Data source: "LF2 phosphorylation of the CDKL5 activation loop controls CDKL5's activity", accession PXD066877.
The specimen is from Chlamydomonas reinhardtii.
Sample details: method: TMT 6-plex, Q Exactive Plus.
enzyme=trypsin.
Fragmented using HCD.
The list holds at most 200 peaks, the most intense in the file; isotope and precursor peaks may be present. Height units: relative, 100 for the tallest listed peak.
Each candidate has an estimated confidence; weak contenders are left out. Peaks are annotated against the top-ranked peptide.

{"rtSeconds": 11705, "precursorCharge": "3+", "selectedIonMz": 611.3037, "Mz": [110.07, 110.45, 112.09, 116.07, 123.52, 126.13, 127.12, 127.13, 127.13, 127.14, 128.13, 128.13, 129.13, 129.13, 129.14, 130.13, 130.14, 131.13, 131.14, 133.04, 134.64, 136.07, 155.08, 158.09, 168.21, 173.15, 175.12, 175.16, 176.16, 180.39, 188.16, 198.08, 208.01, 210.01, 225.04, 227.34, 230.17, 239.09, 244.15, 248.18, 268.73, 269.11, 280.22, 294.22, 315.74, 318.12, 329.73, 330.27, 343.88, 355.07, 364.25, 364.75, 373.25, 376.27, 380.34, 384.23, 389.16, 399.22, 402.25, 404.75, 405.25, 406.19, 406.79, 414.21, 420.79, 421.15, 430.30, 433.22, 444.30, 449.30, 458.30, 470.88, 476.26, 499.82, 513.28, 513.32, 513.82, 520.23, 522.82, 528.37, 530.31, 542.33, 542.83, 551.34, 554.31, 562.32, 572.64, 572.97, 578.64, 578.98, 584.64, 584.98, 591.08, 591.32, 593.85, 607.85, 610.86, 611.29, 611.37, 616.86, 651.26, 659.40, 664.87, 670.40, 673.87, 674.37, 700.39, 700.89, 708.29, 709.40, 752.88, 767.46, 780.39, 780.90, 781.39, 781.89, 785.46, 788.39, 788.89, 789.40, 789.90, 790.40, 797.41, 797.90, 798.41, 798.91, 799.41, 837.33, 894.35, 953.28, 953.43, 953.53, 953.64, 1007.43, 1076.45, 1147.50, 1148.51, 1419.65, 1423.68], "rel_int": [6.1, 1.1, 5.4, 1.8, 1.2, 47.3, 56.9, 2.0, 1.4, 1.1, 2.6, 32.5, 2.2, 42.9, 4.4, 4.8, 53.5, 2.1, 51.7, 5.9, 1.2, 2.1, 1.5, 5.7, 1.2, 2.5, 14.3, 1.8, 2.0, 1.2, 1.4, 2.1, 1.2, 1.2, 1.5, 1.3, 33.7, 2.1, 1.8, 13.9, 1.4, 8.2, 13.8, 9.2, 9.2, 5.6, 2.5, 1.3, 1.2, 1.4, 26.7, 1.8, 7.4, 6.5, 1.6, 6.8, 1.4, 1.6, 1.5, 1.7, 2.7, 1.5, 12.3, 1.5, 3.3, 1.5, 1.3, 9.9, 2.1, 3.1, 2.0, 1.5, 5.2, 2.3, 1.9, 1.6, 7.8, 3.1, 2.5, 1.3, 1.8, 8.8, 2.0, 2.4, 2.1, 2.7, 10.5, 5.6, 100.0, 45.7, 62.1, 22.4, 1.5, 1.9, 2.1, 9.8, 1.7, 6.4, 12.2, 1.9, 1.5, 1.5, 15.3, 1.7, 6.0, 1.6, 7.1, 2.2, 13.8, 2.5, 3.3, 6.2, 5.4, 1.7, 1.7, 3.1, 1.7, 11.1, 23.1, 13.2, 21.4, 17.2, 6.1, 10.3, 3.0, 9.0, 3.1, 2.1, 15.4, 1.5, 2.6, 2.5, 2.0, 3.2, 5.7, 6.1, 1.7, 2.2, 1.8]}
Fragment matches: y1 +R = 175.12; y3 +AC(+57.02) = 406.19; y4 +N = 520.23; y6 +GM = 708.29; y7 +E = 837.33; y8 +G = 894.35; y9 +L = 1007.43; b1++ +(+229.16)-K(+229.16) = 294.22; b2++ +A = 329.73; b7++ = 591.32; y1-NH3 = 158.09; y2-NH3 = 318.12; y3-NH3 = 389.16; y10-H3PO4 = 1076.45; y11-H3PO4 = 1147.50; b3-H3PO4++ = 364.25; b4-H3PO4++ = 420.79; b5-H3PO4++ = 449.30; b6-H3PO4++ = 513.82; b7-H3PO4++ = 542.33; b8-H3PO4++ = 607.85; b9-H3PO4++ = 664.87; b10-H3PO4++ = 700.39; precursor-H3PO4+++ = 578.64; immonium R-NH3 = 112.09; immonium C(cam) = 133.04; tag ion = 230.17; reporter ion = 126.13; reporter ion = 127.12; reporter ion = 127.13; reporter ion = 127.13; reporter ion = 127.14; reporter ion = 128.13; reporter ion = 128.13; reporter ion = 129.13; reporter ion = 129.13; reporter ion = 129.14; reporter ion = 130.13; reporter ion = 130.14; reporter ion = 131.13; reporter ion = 131.14; b3-H3PO4++ 13C = 364.75; b7-H3PO4++ 13C = 542.83; precursor-H3PO4+++ 13C = 578.98; b10-H3PO4++ 13C = 700.89; y11-H3PO4 13C = 1148.51
Interpretation: (+229.16)-K(+229.16)AS(+79.97)LGEGMNAC(+57.02)R (almost certain, 99%)
Molecular formula: C66[13C]8H129N20[15N]2O25PS2
Theoretical neutral mass: 1830.8887 Da
Matched intensity: 59%
Cleavages seen: 10 of 11
Protein: Uncharacterized protein (CHLRE_04g215250v5, A0A2K3DTS5)
Residues: 1852-1863
Species: Chlamydomonas reinhardtii
Order taken from the database: A10-C11